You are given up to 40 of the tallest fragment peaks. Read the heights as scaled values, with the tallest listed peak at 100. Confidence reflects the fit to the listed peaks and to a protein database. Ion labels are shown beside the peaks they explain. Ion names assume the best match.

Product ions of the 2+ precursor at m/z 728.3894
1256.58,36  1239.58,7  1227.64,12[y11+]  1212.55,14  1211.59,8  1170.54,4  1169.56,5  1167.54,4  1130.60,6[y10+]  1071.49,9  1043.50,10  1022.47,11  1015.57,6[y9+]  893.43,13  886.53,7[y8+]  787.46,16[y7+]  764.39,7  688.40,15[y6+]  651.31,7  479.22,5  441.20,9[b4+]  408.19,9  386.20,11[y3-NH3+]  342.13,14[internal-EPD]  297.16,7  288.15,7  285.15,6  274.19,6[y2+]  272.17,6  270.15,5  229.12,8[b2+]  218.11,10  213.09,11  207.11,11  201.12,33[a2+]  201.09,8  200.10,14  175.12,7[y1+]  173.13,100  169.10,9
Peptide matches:
- VEPDEVVATLEVR: 99%
Molecular formula: C63H106N16O23
Monoisotopic mass: 1454.7617 Da
Cleavages seen: 8 of 12
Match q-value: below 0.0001
From protein: Esterase putative phenylacetic acid degradation-related (Rmet_5184, Q1LCT3)
Species: Cupriavidus metallidurans

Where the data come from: Sample origin: Cupriavidus metallidurans CH34. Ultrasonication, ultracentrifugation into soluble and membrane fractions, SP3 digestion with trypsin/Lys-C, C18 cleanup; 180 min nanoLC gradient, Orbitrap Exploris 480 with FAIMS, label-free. Experimental condition: medium: Tris-buffered mineral salt medium with sodium gluconate. The digest was prepared with trypsin. Fragmentation was carried out by HCD, with Orbitrap Exploris 480 as the instrument.